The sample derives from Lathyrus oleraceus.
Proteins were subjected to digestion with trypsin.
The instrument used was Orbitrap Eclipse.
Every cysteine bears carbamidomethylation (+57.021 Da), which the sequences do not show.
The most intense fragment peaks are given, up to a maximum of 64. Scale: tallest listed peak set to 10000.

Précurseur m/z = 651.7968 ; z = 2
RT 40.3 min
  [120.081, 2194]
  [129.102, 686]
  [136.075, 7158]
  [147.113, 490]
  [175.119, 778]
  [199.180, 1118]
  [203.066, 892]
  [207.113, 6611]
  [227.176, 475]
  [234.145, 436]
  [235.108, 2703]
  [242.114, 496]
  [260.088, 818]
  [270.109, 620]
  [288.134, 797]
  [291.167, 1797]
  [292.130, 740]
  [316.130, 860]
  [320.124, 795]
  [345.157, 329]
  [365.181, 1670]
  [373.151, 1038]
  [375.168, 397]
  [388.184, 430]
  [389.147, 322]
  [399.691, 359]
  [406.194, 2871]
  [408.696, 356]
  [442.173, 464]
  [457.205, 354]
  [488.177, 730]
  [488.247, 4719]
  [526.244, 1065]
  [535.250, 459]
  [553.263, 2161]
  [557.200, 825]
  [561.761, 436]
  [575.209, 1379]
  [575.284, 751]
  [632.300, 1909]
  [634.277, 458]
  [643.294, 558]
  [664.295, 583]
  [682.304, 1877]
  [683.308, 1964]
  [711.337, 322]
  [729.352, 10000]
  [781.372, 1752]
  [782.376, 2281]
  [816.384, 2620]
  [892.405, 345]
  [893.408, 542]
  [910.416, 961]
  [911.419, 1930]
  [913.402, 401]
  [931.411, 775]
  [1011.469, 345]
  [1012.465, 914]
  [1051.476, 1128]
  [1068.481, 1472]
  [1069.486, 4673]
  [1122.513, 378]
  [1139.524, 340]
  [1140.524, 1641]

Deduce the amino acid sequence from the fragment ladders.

The precursor has m/z 651.7968 and charge 2+, which gives a neutral mass of 1301.579 Da.

With water plus a proton (19.018) as the starting point, the y ladder from the C-terminus reads:
y1 147.113: +128.095 = K
y2 234.145: +87.032 = S
y3 291.167: +57.022 = G
y4 406.194: +115.027 = a mass that would fit D
y5 553.263: +147.069 = F
y6 682.304: +129.041 = E
y7 781.372: +99.068 = V
y8 910.416: +129.044 = E
y9 1011.469: +101.053 = T
y10 1068.481: +57.012 = G
y11 1139.524: +71.043 = A
From: last y ion; to: whole peptide (MH+); difference: 163.06 = Y

b ions read from the N-terminal end; the starting point is a proton (1.007):
b2 235.108: +234.101 = possibly A + Y, or F + S, or H + P
b3 292.130: +57.022 = G

Combined: YAGTEVEF<gap 115.027>GSK. These steps give only the mass of each gap.

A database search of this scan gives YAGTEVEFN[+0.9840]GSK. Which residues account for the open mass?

115.027: N[+0.9840], 115.027 by calculation
Its calculated mass is 1301.578 Da, and the precursor gives 1301.579.

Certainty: 0.99
Peak labels:
- y1, 147.113
- y2, 234.145
- y3, 291.167
- y4, 406.194
- y5, 553.263
- y6, 682.304
- y7, 781.372
- y8, 910.416
- y9, 1011.469
- y10, 1068.481
- y11, 1139.524
- b2, 235.108
- b3, 292.130
- y1-H2O, 129.102
- y4-H2O, 388.184
- y5-H2O, 535.250
- y6-H2O, 664.295
- y8-H2O, 892.405
- b4-H2O, 375.168
- a2, 207.113
- internal-N[+0.9840]GS, 260.088
- internal-FN[+0.9840]G, 320.124
- immonium F, 120.081
- immonium Y, 136.075